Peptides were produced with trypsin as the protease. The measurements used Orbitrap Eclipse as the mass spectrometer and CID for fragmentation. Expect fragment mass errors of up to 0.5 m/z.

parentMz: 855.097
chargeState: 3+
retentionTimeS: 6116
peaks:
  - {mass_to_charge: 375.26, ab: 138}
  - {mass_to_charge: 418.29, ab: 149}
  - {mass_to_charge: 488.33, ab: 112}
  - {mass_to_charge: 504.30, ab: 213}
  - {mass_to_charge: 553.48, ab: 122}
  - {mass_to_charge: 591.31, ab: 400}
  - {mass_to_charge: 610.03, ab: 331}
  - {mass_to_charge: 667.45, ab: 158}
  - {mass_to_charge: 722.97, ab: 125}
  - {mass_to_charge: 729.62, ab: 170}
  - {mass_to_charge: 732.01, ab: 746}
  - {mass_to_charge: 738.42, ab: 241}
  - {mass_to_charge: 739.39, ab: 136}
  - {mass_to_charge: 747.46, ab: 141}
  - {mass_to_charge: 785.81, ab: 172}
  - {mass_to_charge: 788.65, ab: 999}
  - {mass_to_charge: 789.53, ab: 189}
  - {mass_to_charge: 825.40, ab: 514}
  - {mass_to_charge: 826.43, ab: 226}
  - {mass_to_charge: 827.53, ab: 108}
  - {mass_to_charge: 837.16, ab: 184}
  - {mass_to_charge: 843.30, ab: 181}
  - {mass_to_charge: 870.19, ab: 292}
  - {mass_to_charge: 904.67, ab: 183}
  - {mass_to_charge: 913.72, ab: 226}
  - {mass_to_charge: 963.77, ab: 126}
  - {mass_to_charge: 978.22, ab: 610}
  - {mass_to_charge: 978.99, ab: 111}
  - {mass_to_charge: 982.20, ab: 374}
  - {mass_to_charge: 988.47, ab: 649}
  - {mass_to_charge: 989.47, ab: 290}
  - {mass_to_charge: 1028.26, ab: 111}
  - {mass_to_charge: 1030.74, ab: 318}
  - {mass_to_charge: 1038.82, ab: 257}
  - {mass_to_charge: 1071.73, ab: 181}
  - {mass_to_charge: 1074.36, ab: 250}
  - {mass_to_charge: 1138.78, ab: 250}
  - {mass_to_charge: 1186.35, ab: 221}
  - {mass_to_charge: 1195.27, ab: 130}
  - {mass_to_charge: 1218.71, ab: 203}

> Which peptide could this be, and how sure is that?
[+304.2071]-ISLEGEDGLDEIYSFSESLR
Estimated probability: 0.99
Alternative assignments: none close

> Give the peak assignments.
788.65 b12 2+
732.01 b11 2+
988.47 y8
978.22 b15-H2O 2+
825.40 y7
591.31 y5
610.03 b9 2+
1030.74 b16 2+
870.19 b13 2+
989.47 y8 13C
1138.78 b18 2+
738.42 y6
826.43 y7 13C
913.72 b14 2+
504.30 y4
1218.71 b9
904.67 b14-H2O 2+
667.45 b10 2+
418.29 b1
747.46 b4
375.26 y3
739.39 y6 13C
1195.27 b19 2+
722.97 b11-H2O 2+
553.48 b8 2+

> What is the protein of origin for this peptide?
X-ray repair cross-complementing protein 5 (XRCC5, P13010), residues 213 to 232.

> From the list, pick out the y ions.
y3, y4, y5, y6, y7 and y8.